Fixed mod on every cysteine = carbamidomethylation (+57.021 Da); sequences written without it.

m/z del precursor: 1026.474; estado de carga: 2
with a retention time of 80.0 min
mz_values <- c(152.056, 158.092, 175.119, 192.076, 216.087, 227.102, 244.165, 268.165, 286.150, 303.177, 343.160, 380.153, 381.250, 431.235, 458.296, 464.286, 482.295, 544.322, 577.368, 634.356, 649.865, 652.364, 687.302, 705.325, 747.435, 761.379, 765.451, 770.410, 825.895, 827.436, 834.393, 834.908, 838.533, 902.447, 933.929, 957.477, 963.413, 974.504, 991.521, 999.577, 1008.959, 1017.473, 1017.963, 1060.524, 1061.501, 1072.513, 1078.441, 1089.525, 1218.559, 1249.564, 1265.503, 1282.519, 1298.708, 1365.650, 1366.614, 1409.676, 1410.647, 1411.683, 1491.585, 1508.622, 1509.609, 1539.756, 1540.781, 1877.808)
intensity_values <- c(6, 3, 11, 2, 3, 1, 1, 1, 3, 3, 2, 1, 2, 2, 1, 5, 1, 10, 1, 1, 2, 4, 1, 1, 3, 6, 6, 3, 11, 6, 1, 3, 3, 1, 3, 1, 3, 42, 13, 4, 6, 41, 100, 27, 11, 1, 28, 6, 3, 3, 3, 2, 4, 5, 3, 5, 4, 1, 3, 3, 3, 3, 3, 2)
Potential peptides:
- QGSEERFEDFGPELQQR (secure)
Mods: none; Elemental formula: C87H130N26O32; Calculated mass: 2050.9344 Da; Intensity explained: 68%; Cleavages seen: 13 of 16; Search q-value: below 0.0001; Protein: Thymidylate kinase (tmk, Q5LPV9); Precursor neutral mass: 2050.933 Da
Interpreted peaks: {"a_2": 158.092, "y_1": 175.119, "int PE": 227.102, "y_2-NH3": 286.150, "y_2": 303.177, "y_3": 431.235, "y_4": 544.322, "b_6": 687.302, "y_12(2+)": 761.379, "y_6": 770.410, "y_13(2+)": 825.895, "y_7": 827.436, "y_15(2+)": 933.929, "y_8-NH3": 957.477, "b_8": 963.413, "y_8": 974.504, "precursor-H2O(2+)": 1017.473, "precursor-NH3(2+)": 1017.963, "y_9-NH3": 1072.513, "b_9": 1078.441, "y_9": 1089.525, "y_10": 1218.559, "b_11-NH3": 1265.503, "b_11": 1282.519, "y_11": 1365.650, "b_13-NH3": 1491.585, "b_13": 1508.622, "b_16": 1877.808}

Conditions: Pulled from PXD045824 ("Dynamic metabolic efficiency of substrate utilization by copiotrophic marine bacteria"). Species listed for the study: Alteromonas macleodii and Ruegeria pomeroyi DSS-3. enzyme=trypsin. Instrument = Orbitrap Fusion.